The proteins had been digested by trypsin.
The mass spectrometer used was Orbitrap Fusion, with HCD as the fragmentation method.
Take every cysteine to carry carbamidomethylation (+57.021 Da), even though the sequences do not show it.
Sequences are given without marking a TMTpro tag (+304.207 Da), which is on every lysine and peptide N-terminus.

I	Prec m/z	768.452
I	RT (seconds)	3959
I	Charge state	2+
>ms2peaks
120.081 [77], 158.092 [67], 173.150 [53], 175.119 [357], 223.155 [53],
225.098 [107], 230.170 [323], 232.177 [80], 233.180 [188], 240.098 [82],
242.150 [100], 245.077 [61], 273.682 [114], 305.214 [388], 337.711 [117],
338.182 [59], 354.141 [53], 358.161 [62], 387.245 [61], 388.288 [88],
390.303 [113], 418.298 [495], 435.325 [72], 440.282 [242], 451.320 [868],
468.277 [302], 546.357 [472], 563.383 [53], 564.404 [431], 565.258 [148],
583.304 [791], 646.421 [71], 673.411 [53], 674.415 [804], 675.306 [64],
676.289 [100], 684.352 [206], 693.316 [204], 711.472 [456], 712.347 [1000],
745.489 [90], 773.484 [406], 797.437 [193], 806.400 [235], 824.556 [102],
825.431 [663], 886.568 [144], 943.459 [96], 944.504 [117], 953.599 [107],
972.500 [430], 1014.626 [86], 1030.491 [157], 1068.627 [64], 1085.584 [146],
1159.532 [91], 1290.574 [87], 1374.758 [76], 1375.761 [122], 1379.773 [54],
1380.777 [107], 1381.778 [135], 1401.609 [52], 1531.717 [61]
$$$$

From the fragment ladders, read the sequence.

The neutral mass is 1534.889 Da for the 2+ precursor at m/z 768.452.

y ladder from the C-terminus, baseline water + proton = 19.018:
y1 451.320: +432.302 = K(+304.21)
y2 564.404: +113.084 = L/I
y3 711.472: +147.068 = F
y4 824.556: +113.084 = L/I
y5 953.599: +129.043 = E
y6 1068.627: +115.028 = D
The last y ion falls 467.27 short of MH+, which corresponds to Y with the terminal +304.21

Reading from the N-terminal end, the b series starts at a proton (1.007):
b1 468.277: +467.270 = Y with the terminal +304.21
b2 583.304: +115.027 = D
b3 712.347: +129.043 = E
b4 825.431: +113.084 = L/I
b5 972.500: +147.069 = F
b6 1085.584: +113.084 = L/I
From the last b ion up to MH+ less water: 432.30 = K(+304.21)

With a calculated mass of 1534.889 Da, YDEIFLK is the matched peptide. Note that the steps do not separate L from I.

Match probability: 99%
Fragment assignments: y1 451.320, y2 564.404, y3 711.472, y4 824.556, y5 953.599, y6 1068.627, b1 468.277, b2 583.304, b3 712.347, b4 825.431, b5 972.500, b6 1085.584, a1 440.282, a3 684.352, a4 797.437, a5 944.504, internal DE 245.077, internal DEI 358.161, Imm-F 120.081, intact tag 305.214
Apparently also in the isolation window: LQQVLQMESHIQSTSDR [z=3] - y1 175.119, b2 546.357, y5 565.258, b3 674.415, y6 693.316, b4 773.484, y7 806.400, b5 886.568, y8 943.459, b6 1014.626, y9 1030.491, y10 1159.532, y11 1290.574, y13 1531.717